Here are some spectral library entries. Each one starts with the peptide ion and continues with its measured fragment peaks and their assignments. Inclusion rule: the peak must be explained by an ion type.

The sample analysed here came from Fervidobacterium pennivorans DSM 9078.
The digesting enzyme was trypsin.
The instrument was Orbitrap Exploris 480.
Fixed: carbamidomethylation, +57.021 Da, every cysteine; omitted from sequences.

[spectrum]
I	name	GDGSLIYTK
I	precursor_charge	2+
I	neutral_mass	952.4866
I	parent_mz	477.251
#ProductMz|Rel. Int.|Annotation
129.102|100|y1-H2O
130.086|30|y1-NH3
136.076|66|Y immonium
145.061|15|a2
147.113|49|y1
173.055|22|b2
230.077|5|b3
240.133|8|internal GSL-H2O
248.159|18|y2
258.146|8|internal GSL
411.223|16|y3
524.308|15|y4
637.391|13|y5
Estimated probability: 99%

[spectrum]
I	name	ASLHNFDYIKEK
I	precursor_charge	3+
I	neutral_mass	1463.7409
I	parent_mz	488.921
#ProductMz|Rel. Int.|Annotation
120.081|20|F immonium
129.102|100|y1-H2O
130.086|13|y1-NH3
131.081|8|a2
136.076|38|Y immonium
147.113|24|y1
159.076|8|b2
258.145|18|y2-H2O
276.155|20|y2
404.250|16|y3
517.335|10|y4
597.299|13|y9^2
670.336|6|b6
680.400|9|y5
688.352|23|y11-H2O^2
785.352|9|b7
795.423|7|y6
1056.536|8|y8
Estimated probability: 99%

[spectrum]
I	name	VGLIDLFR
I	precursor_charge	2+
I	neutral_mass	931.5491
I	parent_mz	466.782
#ProductMz|Rel. Int.|Annotation
120.081|28|F immonium
129.102|100|a2
157.097|8|b2
175.119|19|y1
270.182|7|b3
435.271|22|y3
550.298|39|y4
663.382|40|y5
776.468|9|y6
833.488|58|y7
Estimated probability: 99%

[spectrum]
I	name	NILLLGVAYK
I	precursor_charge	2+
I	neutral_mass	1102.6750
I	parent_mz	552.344
#ProductMz|Rel. Int.|Annotation
129.102|5|y1-H2O
130.086|2|y1-NH3
136.076|3|Y immonium
147.112|8|y1
157.097|1|internal GV
199.180|6|internal IL-CO
200.139|100|a2
227.175|7|internal IL
228.134|38|b2
270.180|3|internal LGV
284.196|3|internal LLG
292.165|1|y2-H2O
310.176|9|y2
313.222|3|a3
324.192|2|b3-NH3
341.218|19|b3
363.201|1|y3-H2O
381.213|14|y3
383.264|3|internal LLGV
397.279|3|internal LLLG
426.305|3|a4
454.301|7|b4
480.283|3|y4
537.302|15|y5
567.385|2|b5
650.385|19|y6
763.470|22|y7
876.554|35|y8
Estimated probability: 99%

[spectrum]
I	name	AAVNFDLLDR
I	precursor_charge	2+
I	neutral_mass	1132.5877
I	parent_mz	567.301
#ProductMz|Rel. Int.|Annotation
120.081|48|F immonium
129.113|6|R immonium
143.081|45|b2
143.118|14|internal AV-CO
171.113|8|internal AV
175.119|45|y1
201.123|10|internal DL-CO
214.118|21|internal VN
229.118|5|internal DL
235.108|5|internal FD-CO
242.150|15|b3
263.102|5|internal FD
290.148|5|y2
403.229|15|y3
516.315|37|y4
631.341|48|y5
778.409|62|y6
875.427|19|y7-NH3
892.452|100|y7
991.515|26|y8
Estimated probability: 99%

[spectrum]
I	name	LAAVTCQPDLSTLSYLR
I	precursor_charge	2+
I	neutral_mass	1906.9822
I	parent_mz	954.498
#ProductMz|Rel. Int.|Annotation
133.043|3|C(cam) immonium
143.118|5|internal AV-CO
157.133|5|a2
171.113|3|internal AV
175.119|5|y1
185.128|22|b2
201.123|4|internal VT
242.150|3|internal AAV
254.149|2|internal AVT-H2O
256.165|39|b3
262.086|6|internal TC
272.161|3|internal AVT
288.205|2|y2
289.096|7|internal CQ
327.239|11|a4
343.197|2|internal AAVT
355.234|5|b4
390.144|6|internal TCQ
438.271|4|b5-H2O
451.268|3|y3
456.281|4|b5
489.214|1|internal VTCQ
538.298|6|y4
598.301|1|b6-H2O
616.311|2|b6
637.843|2|y11-H2O^2
638.334|1|y11-NH3^2
651.379|3|y5
726.357|1|b7-H2O
744.367|2|b7
752.428|4|y6
839.460|11|y7
952.545|18|y8
1067.568|5|y9
1146.620|2|y10-H2O
1164.624|100|y10
1274.674|2|y11-H2O
1275.658|8|y11-NH3
1292.681|18|y11
1435.689|3|y12-NH3
1452.715|23|y12
1535.747|2|y13-H2O
1536.725|4|y13-NH3
1553.760|35|y13
1652.832|3|y14
1723.879|2|y15
Estimated probability: 99%